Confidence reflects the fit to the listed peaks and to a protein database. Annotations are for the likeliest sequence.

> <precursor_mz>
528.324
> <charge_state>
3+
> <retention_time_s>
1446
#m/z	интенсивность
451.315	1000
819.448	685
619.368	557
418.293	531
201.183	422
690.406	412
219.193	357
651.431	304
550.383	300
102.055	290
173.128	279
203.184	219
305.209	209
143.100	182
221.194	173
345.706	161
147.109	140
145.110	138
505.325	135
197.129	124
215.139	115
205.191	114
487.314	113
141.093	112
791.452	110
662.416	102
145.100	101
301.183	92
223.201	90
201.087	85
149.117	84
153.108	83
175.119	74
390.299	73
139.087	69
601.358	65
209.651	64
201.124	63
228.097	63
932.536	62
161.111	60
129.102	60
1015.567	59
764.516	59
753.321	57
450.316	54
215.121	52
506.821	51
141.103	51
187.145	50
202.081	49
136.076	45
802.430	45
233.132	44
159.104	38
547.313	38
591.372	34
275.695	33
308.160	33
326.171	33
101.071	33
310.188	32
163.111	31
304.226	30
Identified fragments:
y1	451.315
y2	550.383
y2^2+	275.695
y3	651.431
y4	764.516
b1	418.293
b2	505.325
b3	619.368
b4	690.406
b5	819.448
b6	932.536
b2-18	487.314
b3-18	601.358
b7-18	1015.567
a1	390.299
a3	591.372
a5	791.452
internal TV-28	173.128
internal IT-28	187.145
internal IT-18	197.129
internal AE	201.087
internal TV	201.124
internal SN	202.081
internal IT	215.139
imm. E	102.055
whole tag	305.209
Peptide call: (+304.21)-LSNAEITVK(+304.21)
Assignment confidence: 99%
Mods: an iTRAQ 8-plex tag on the N-terminus and an iTRAQ 8-plex tag on K9
Calculated mass: 1581.9551 Da
Cleavages seen: 8 of 8
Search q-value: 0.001
From protein: Phycobiliprotein ApcE (apcE, B0JW16)

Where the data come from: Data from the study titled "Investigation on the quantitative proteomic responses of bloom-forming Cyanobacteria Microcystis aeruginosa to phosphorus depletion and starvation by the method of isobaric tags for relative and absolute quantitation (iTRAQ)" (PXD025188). Species of origin: Microcystis aeruginosa. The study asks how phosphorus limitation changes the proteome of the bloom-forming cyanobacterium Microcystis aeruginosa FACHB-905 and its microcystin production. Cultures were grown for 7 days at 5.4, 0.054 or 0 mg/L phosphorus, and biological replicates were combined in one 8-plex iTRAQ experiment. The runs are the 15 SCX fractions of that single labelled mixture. Enzymatic digestion was performed using trypsin. MS/MS on Q Exactive HF, fragmentation by HCD.